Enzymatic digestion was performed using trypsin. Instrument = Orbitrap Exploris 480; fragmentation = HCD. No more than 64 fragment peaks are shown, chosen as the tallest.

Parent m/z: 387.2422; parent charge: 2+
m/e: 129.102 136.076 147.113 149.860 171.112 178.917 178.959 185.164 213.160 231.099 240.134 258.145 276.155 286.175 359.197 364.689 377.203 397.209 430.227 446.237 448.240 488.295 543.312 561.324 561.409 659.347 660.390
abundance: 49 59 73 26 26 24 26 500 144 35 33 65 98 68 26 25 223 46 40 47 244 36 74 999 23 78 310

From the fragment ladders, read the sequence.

The neutral mass of the precursor (m/z 387.2422, 2+) is 772.470 Da.

Reading from the C-terminal end, the y series starts at water plus a proton (19.018):
y1 147.113: +128.095 = K
y2 276.155: +129.042 = E
y3 377.203: +101.048 = T
y4 448.240: +71.037 = A
y5 561.324: +113.084 = L/I
y6 660.390: +99.066 = V
Gap between the last y ion and the whole peptide (MH+): 113.09 = L/I

matched_peptide = LVLATEK; calculated_mass = 772.469 Da. Telling L from I takes more than these masses.

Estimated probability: 99%
Interpreted peaks:
m/z 561.324: y5
m/z 185.164: a2
m/z 660.390: y6
m/z 448.240: y4
m/z 377.203: y3
m/z 213.160: b2
m/z 276.155: y2
m/z 543.312: y5-H2O
m/z 147.113: y1
m/z 286.175: LAT internal
m/z 258.145: y2-H2O
m/z 129.102: y1-H2O
m/z 430.227: y4-H2O
m/z 231.099: TE internal